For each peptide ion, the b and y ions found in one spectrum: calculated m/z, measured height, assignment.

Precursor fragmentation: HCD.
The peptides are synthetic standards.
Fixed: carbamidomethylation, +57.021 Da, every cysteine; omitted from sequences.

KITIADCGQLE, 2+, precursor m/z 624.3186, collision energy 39
Masse 987.493 Int. 17 [b9]
Masse 859.434 Int. 7 [b8]
Masse 802.413 Int. 9 [b7]
Masse 642.382 Int. 29 [b6]
Masse 527.355 Int. 21 [b5]
Masse 456.318 Int. 27 [b4]
Masse 343.234 Int. 12 [b3]
Masse 321.695 Int. 4 [b6++]
Masse 264.181 Int. 2 [b5++]
Masse 261.145 Int. 58 [y2]
Masse 242.186 Int. 12 [b2]
Masse 148.060 Int. 100 [y1]

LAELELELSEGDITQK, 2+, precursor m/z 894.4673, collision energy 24
Masse 1641.822 Int. 1 [b15]
Masse 1603.806 Int. 5 [y14]
Masse 1474.764 Int. 12 [y13]
Masse 1412.716 Int. 7 [b13]
Masse 1361.679 Int. 39 [y12]
Masse 1299.631 Int. 8 [b12]
Masse 1232.637 Int. 67 [y11]
Masse 1184.604 Int. 1 [b11]
Masse 1127.583 Int. 1 [b10]
Masse 1119.553 Int. 71 [y10]
Masse 998.540 Int. 8 [b9]
Masse 990.510 Int. 73 [y9]
Masse 911.508 Int. 25 [b8]
Masse 877.426 Int. 100 [y8]
Masse 837.925 Int. 2 [y15++]
Masse 802.407 Int. 4 [y14++]
Masse 798.424 Int. 44 [b7]
Masse 790.394 Int. 38 [y7]
Masse 669.382 Int. 32 [b6]
Masse 661.352 Int. 37 [y6]
Masse 604.330 Int. 8 [y5]
Masse 556.298 Int. 48 [b5]
Masse 489.303 Int. 12 [y4]
Masse 427.255 Int. 26 [b4]
Masse 376.219 Int. 38 [y3]
Masse 314.171 Int. 51 [b3]
Masse 275.171 Int. 9 [y2]
Masse 185.128 Int. 22 [b2]
Masse 147.113 Int. 11 [y1]

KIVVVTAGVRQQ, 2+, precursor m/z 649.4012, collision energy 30
Masse 1169.700 Int. 22 [y11]
Masse 1056.616 Int. 86 [y10]
Masse 957.548 Int. 78 [y9]
Masse 858.479 Int. 100 [y8]
Masse 759.411 Int. 97 [y7]
Masse 711.476 Int. 7 [b7]
Masse 658.363 Int. 36 [y6]
Masse 640.439 Int. 7 [b6]
Masse 587.326 Int. 39 [y5]
Masse 576.367 Int. 5 [b11++]
Masse 539.392 Int. 26 [b5]
Masse 530.305 Int. 4 [y4]
Masse 440.323 Int. 26 [b4]
Masse 431.236 Int. 11 [y3]
Masse 341.255 Int. 28 [b3]
Masse 275.135 Int. 54 [y2]
Masse 242.186 Int. 20 [b2]
Masse 147.076 Int. 91 [y1]

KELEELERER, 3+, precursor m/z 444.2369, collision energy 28
Masse 629.314 Int. 2 [b5]
Masse 601.804 Int. 100 [y9++]
Masse 578.796 Int. 1 [b9++]
Masse 537.283 Int. 54 [y8++]
Masse 480.741 Int. 8 [y7++]
Masse 416.220 Int. 5 [y6++]
Masse 351.698 Int. 7 [y5++]
Masse 258.145 Int. 1 [b2]
Masse 230.635 Int. 2 [y3++]
Masse 175.119 Int. 3 [y1]

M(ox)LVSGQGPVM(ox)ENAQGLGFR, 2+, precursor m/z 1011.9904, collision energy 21
Masse 1663.786 Int. 50 [y16]
Masse 1644.772 Int. 33 [b16]
Masse 1576.754 Int. 33 [y15]
Masse 1474.667 Int. 17 [b14]
Masse 1391.674 Int. 100 [y13]
Masse 1334.652 Int. 50 [y12]
Masse 1138.531 Int. 33 [y10]
Masse 991.496 Int. 33 [y9]
Masse 885.450 Int. 33 [b9]
Masse 881.931 Int. 50 [y17++]
Masse 862.453 Int. 17 [y8]
Masse 832.396 Int. 100 [y16++]
Masse 788.880 Int. 17 [y15++]
Masse 748.410 Int. 33 [y7]
Masse 689.329 Int. 33 [b7]
Masse 677.373 Int. 33 [y6]
Masse 632.307 Int. 67 [b6]
Masse 549.314 Int. 67 [y5]
Masse 447.227 Int. 33 [b4]
Masse 379.209 Int. 83 [y3]
Masse 360.195 Int. 83 [b3]
Masse 261.127 Int. 33 [b2]
Masse 175.119 Int. 33 [y1]

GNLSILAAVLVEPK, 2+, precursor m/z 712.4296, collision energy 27
Masse 1252.787 Int. 5 [y12]
Masse 1180.694 Int. 2 [b12]
Masse 1139.703 Int. 48 [y11]
Masse 1052.671 Int. 30 [y10]
Masse 1051.651 Int. 4 [b11]
Masse 952.583 Int. 5 [b10]
Masse 939.587 Int. 100 [y9]
Masse 839.499 Int. 8 [b9]
Masse 826.503 Int. 69 [y8]
Masse 755.466 Int. 39 [y7]
Masse 740.430 Int. 5 [b8]
Masse 684.429 Int. 18 [y6]
Masse 669.393 Int. 4 [b7]
Masse 598.356 Int. 5 [b6]
Masse 585.361 Int. 17 [y5]
Masse 570.355 Int. 3 [y11++]
Masse 485.272 Int. 10 [b5]
Masse 472.277 Int. 14 [y4]
Masse 373.208 Int. 19 [y3]
Masse 372.188 Int. 13 [b4]
Masse 285.156 Int. 18 [b3]
Masse 244.166 Int. 24 [y2]
Masse 172.072 Int. 27 [b2]
Masse 147.113 Int. 1 [y1]

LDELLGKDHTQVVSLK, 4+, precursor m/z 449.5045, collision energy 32
Masse 1211.674 Int. 2 [y11]
Masse 1026.558 Int. 9 [y9]
Masse 911.531 Int. 8 [y8]
Masse 774.472 Int. 14 [y7]
Masse 768.407 Int. 2 [b14++]
Masse 719.425 Int. 26 [y13++]
Masse 675.357 Int. 3 [b12++]
Masse 673.424 Int. 14 [y6]
Masse 662.883 Int. 71 [y12++]
Masse 625.822 Int. 5 [b11++]
Masse 606.341 Int. 100 [y11++]
Masse 584.329 Int. 3 [b5]
Masse 577.830 Int. 11 [y10++]
Masse 561.793 Int. 3 [b10++]
Masse 561.309 Int. 20 [y15+++]
Masse 550.302 Int. 3 [b15+++]
Masse 545.366 Int. 27 [y5]
Masse 522.966 Int. 3 [y14+++]
Masse 513.783 Int. 13 [y9++]
Masse 479.952 Int. 9 [y13+++]
Masse 471.245 Int. 12 [b4]
Masse 456.269 Int. 7 [y8++]
Masse 446.297 Int. 35 [y4]
Masse 442.258 Int. 6 [y12+++]
Masse 417.551 Int. 1 [b11+++]
Masse 404.563 Int. 2 [y11+++]
Masse 387.740 Int. 2 [y7++]
Masse 358.161 Int. 78 [b3]
Masse 347.229 Int. 51 [y3]
Masse 260.197 Int. 32 [y2]
Masse 229.118 Int. 27 [b2]
Masse 147.113 Int. 77 [y1]

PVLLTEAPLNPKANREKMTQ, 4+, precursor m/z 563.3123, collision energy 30
Masse 1202.631 Int. 8 [y10]
Masse 977.483 Int. 3 [y8]
Masse 971.015 Int. 9 [y17++]
Masse 914.473 Int. 56 [y16++]
Masse 906.446 Int. 7 [y7]
Masse 863.949 Int. 25 [y15++]
Masse 799.428 Int. 48 [y14++]
Masse 763.909 Int. 100 [y13++]
Masse 724.424 Int. 15 [b7]
Masse 715.383 Int. 17 [y12++]
Masse 685.374 Int. 7 [y18+++]
Masse 658.841 Int. 32 [y11++]
Masse 653.387 Int. 16 [b6]
Masse 647.679 Int. 5 [y17+++]
Masse 609.984 Int. 17 [y16+++]
Masse 601.819 Int. 37 [y10++]
Masse 576.302 Int. 6 [y15+++]
Masse 553.293 Int. 6 [y9++]
Masse 533.287 Int. 20 [y14+++]
Masse 524.344 Int. 5 [b5]
Masse 509.608 Int. 44 [y13+++]
Masse 477.258 Int. 2 [y12+++]
Masse 439.563 Int. 2 [y11+++]
Masse 423.297 Int. 15 [b4]
Masse 401.549 Int. 6 [y10+++]
Masse 379.165 Int. 3 [y3]
Masse 310.213 Int. 48 [b3]
Masse 248.124 Int. 8 [y2]
Masse 197.128 Int. 81 [b2]
Masse 147.076 Int. 50 [y1]

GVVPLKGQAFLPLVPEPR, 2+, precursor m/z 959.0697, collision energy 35
Masse 1661.974 Int. 26 [y15]
Masse 1564.921 Int. 7 [y14]
Masse 1451.837 Int. 17 [y13]
Masse 1323.742 Int. 82 [y12]
Masse 1266.720 Int. 13 [y11]
Masse 1138.662 Int. 32 [y10]
Masse 1110.667 Int. 3 [b11]
Masse 1067.625 Int. 32 [y9]
Masse 920.556 Int. 23 [y8]
Masse 881.025 Int. 3 [y16++]
Masse 850.515 Int. 2 [b9]
Masse 831.490 Int. 22 [y15++]
Masse 823.487 Int. 1 [b16++]
Masse 807.472 Int. 90 [y7]
Masse 782.964 Int. 2 [y14++]
Masse 779.477 Int. 3 [b8]
Masse 726.422 Int. 21 [y13++]
Masse 710.420 Int. 4 [y6]
Masse 651.419 Int. 5 [b7]
Masse 597.336 Int. 11 [y5]
Masse 498.267 Int. 65 [y4]
Masse 466.302 Int. 2 [b5]
Masse 401.214 Int. 2 [y3]
Masse 353.218 Int. 17 [b4]
Masse 272.172 Int. 100 [y2]
Masse 256.166 Int. 20 [b3]
Masse 175.119 Int. 9 [y1]
Masse 157.097 Int. 21 [b2]

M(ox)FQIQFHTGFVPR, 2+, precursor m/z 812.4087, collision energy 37
Masse 1329.706 Int. 25 [y11]
Masse 1201.648 Int. 52 [y10]
Masse 1088.564 Int. 90 [y9]
Masse 960.505 Int. 86 [y8]
Masse 813.437 Int. 87 [y7]
Masse 676.378 Int. 71 [y6]
Masse 664.312 Int. 5 [b5]
Masse 575.330 Int. 52 [y5]
Masse 536.254 Int. 10 [b4]
Masse 518.309 Int. 6 [y4]
Masse 423.170 Int. 100 [b3]
Masse 407.222 Int. 5 [y7++]
Masse 371.240 Int. 16 [y3]
Masse 295.111 Int. 46 [b2]
Masse 272.172 Int. 70 [y2]
Masse 175.119 Int. 30 [y1]

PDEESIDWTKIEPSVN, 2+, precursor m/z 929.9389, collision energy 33
Masse 1443.664 Int. 20 [b12]
Masse 1388.706 Int. 6 [y12]
Masse 1314.621 Int. 9 [b11]
Masse 1301.674 Int. 4 [y11]
Masse 1201.537 Int. 7 [b10]
Masse 1188.589 Int. 17 [y10]
Masse 972.395 Int. 7 [b8]
Masse 887.483 Int. 17 [y8]
Masse 786.436 Int. 10 [y7]
Masse 786.315 Int. 33 [b7]
Masse 722.336 Int. 4 [b12++]
Masse 671.288 Int. 9 [b6]
Masse 657.814 Int. 3 [b11++]
Masse 558.204 Int. 36 [b5]
Masse 545.257 Int. 11 [y5]
Masse 471.172 Int. 69 [b4]
Masse 416.214 Int. 100 [y4]
Masse 342.130 Int. 81 [b3]
Masse 319.161 Int. 6 [y3]
Masse 232.129 Int. 32 [y2]
Masse 213.087 Int. 75 [b2]
Masse 133.061 Int. 33 [y1]

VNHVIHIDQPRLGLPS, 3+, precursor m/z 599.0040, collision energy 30
Masse 1345.759 Int. 2 [y12]
Masse 1232.675 Int. 2 [y11]
Masse 1095.616 Int. 4 [y10]
Masse 982.532 Int. 13 [y9]
Masse 928.500 Int. 4 [b8]
Masse 867.505 Int. 8 [y8]
Masse 848.468 Int. 5 [y15++]
Masse 813.473 Int. 2 [b7]
Masse 796.955 Int. 64 [b14++]
Masse 791.447 Int. 14 [y14++]
Masse 740.413 Int. 22 [b13++]
Masse 739.446 Int. 18 [y7]
Masse 722.917 Int. 5 [y13++]
Masse 700.389 Int. 10 [b6]
Masse 673.383 Int. 4 [y12++]
Masse 655.360 Int. 2 [b11++]
Masse 616.841 Int. 5 [y11++]
Masse 563.330 Int. 10 [b5]
Masse 528.783 Int. 4 [b9++]
Masse 464.754 Int. 10 [b8++]
Masse 450.246 Int. 14 [b4]
Masse 407.240 Int. 3 [b7++]
Masse 351.178 Int. 19 [b3]
Masse 350.698 Int. 13 [b6++]
Masse 316.187 Int. 3 [y3]
Masse 214.119 Int. 6 [b2]
Masse 203.103 Int. 100 [y2]

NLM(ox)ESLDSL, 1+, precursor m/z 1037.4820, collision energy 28
Masse 906.387 Int. 15 [b8]
Masse 819.355 Int. 34 [b7]
Masse 810.355 Int. 17 [y7]
Masse 704.328 Int. 25 [b6]
Masse 663.320 Int. 15 [y6]
Masse 591.244 Int. 55 [b5]
Masse 534.277 Int. 7 [y5]
Masse 504.212 Int. 65 [b4]
Masse 375.170 Int. 100 [b3]
Masse 228.134 Int. 28 [b2]